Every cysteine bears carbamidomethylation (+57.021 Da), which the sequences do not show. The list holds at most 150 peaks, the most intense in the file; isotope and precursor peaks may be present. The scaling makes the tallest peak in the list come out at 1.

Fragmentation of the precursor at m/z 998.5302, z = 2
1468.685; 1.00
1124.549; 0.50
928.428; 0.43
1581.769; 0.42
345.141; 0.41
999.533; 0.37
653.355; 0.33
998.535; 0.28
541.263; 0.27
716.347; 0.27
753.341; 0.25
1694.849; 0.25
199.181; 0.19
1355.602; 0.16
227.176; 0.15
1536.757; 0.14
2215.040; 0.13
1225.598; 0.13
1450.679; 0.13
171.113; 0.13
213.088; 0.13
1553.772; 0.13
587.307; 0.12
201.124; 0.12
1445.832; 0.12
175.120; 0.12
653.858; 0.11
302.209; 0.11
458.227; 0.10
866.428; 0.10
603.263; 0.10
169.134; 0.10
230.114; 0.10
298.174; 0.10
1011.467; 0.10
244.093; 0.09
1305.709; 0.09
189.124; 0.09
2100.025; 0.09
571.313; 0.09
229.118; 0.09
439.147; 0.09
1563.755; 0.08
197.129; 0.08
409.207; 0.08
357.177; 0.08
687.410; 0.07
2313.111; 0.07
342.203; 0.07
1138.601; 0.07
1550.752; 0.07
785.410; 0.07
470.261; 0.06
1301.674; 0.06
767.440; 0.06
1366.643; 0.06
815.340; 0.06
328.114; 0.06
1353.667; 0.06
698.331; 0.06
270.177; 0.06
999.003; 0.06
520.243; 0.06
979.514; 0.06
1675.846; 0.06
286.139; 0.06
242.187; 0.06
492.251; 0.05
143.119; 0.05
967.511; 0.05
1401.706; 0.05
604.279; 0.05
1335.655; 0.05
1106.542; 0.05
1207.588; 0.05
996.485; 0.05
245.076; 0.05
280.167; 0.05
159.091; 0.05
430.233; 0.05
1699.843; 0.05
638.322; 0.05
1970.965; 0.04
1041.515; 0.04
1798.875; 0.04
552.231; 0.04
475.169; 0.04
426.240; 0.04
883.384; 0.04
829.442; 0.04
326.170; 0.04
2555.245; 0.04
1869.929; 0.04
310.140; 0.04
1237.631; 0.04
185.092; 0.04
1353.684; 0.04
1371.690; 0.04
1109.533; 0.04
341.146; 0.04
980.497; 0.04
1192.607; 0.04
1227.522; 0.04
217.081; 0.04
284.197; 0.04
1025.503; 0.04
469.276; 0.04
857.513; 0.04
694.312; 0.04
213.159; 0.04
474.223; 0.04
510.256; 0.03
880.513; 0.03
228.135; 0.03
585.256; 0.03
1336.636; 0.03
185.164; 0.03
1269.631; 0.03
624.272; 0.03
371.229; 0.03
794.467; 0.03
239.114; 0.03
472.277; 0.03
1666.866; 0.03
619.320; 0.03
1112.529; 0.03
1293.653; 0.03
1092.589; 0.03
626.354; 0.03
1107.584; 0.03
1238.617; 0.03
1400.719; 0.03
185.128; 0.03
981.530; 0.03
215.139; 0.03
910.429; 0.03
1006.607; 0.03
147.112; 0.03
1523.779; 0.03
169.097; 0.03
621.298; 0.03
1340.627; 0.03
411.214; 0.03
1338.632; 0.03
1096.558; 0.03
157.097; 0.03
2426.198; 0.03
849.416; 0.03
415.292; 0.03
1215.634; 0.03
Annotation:
| m/z | ion |
|---|---|
| 171.11 | y2-H2O |
| 189.12 | y2 |
| 242.19 | b2 |
| 280.17 | internal-PVT-H2O |
| 284.20 | y3-H2O |
| 298.17 | internal-PVT |
| 302.21 | y3 |
| 310.14 | internal-PDP |
| 342.20 | internal-DIL |
| 345.14 | internal-TQD |
| 357.18 | internal-QDI |
| 371.23 | b3 |
| 409.21 | internal-PDPV |
| 415.29 | y4 |
| 458.23 | internal-TQDI |
| 470.26 | internal-QDIL |
| 472.28 | b4 |
| 474.22 | internal-KETD |
| 475.17 | internal-ETDE |
| 510.26 | internal-PDPVT |
| 541.26 | internal-PVTQD |
| 587.31 | b5 |
| 698.33 | b6-H2O |
| 716.35 | b6 |
| 928.43 | b8 |
| 998.54 | p^2 |
| 1096.56 | a10 |
| 1106.54 | b10-H2O |
| 1124.55 | b10 |
| 1207.59 | b11-H2O |
| 1225.60 | b11 |
| 1335.66 | b12-H2O |
| 1336.64 | b12-NH3 |
| 1353.67 | b12 |
| 1450.68 | b13-H2O |
| 1468.69 | b13 |
| 1553.77 | a14 |
| 1563.76 | b14-H2O |
| 1581.77 | b14 |
| 1666.87 | a15 |
| 1694.85 | b15 |
Assignment: IKETDEPDPVTQDILIGL - 99%
PTMs: none; Calculated mass: 1995.0412 Da; Intensity explained: 46%; Cleavages seen: 13 of 17; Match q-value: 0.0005; Protein: DNA protection during starvation protein (dps, A0ABY3YXL0); Taxon: Streptomyces rimosus; Neutral mass: 1995.046 Da

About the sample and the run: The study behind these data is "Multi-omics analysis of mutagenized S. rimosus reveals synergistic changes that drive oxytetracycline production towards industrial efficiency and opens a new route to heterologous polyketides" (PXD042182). Sample from Streptomyces rimosus subsp. rimosus. Conditions of this sample: material: cells. The proteins had been digested by trypsin. Instrument for these spectra: Q Exactive HF. Note that fragments of known charge are reported as if singly charged.